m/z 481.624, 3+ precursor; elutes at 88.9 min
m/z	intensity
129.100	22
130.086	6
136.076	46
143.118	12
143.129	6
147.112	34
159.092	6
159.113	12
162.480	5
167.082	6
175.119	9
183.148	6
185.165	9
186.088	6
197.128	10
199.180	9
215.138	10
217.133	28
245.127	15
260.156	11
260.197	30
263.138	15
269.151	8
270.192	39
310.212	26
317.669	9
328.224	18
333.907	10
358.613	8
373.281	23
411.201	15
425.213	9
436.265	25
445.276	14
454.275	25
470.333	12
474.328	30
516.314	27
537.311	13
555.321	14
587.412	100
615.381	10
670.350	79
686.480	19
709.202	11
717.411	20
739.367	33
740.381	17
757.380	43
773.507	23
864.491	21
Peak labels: y1-H2O at 129.10; y1-NH3 at 130.09; y1 at 147.11; b3-H2O++ at 175.12; int(LT-H2O) at 197.13; int(LT) at 215.14; y2 at 260.20; b2 at 270.19; int(LTL-H2O) at 310.21; int(LTL) at 328.22; y3 at 373.28; b4-H2O at 436.27; b4 at 454.28; y4 at 474.33; b5-H2O at 537.31; b5 at 555.32; y5 at 587.41; b6 at 670.35; y6 at 686.48; b7-H2O at 739.37; b7 at 757.38; y7 at 773.51
Interpretation: RLPSTDSVLTLLK
Confidence: 99%
Modified residues: none
Intensity explained: 62%
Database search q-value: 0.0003
Protein match: Trehalose 6-phosphate phosphatase (g.36273, A0A1B6GZM0)
Residues: 307-319
Precursor neutral mass: 1441.850 Da
Order not fixed by the main ion series: R1-L2, P3-S4

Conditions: Sample details: organism: Cuerna striata; material: spermatostyles (pooled from several males); extract: SDS-PAGE gel slice, in-gel tryptic digest; fraction: gel slice 3. enzyme=trypsin. The peptides were measured on Orbitrap Fusion Lumos.